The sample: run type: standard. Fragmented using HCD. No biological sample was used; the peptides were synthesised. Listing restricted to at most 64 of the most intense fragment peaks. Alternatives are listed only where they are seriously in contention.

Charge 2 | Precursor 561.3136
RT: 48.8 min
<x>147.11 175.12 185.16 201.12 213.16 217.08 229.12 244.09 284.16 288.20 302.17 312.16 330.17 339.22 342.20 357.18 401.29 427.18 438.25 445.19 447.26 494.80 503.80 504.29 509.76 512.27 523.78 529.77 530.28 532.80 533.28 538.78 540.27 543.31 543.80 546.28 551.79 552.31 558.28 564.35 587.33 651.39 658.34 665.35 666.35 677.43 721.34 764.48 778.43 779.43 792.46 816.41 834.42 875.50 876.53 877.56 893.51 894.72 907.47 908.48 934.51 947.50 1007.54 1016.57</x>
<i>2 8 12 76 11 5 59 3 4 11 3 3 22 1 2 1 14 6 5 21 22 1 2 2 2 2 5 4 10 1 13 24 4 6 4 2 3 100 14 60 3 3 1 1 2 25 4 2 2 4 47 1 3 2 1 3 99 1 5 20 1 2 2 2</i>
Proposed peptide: DLTDIYLLR, 99%
Mods: none
Formula: C51H84N12O16
Calculated monoisotopic mass: 1120.6128 Da
Intensity explained: 80%
Order not fixed by the main ion series: none
Fragment annotation: 175.12 -> y1; 201.12 -> a2; 217.08 -> int. TD; 229.12 -> b2; 288.20 -> y2; 302.17 -> a3; 312.16 -> b3-H2O; 330.17 -> b3; 339.22 -> y5²⁺; 401.29 -> y3; 427.18 -> b4-H2O; 438.25 -> y7-H2O²⁺; 445.19 -> b4; 447.26 -> y7²⁺; 494.80 -> y8-H2O²⁺; 503.80 -> y8²⁺; 530.28 -> a5; 540.27 -> b5-H2O; 552.31 -> precursor-H2O²⁺; 558.28 -> b5; 564.35 -> y4; 677.43 -> y5; 721.34 -> b6; 792.46 -> y6; 816.41 -> b7-H2O; 834.42 -> b7; 875.50 -> y7-H2O; 893.51 -> y7; 947.50 -> b8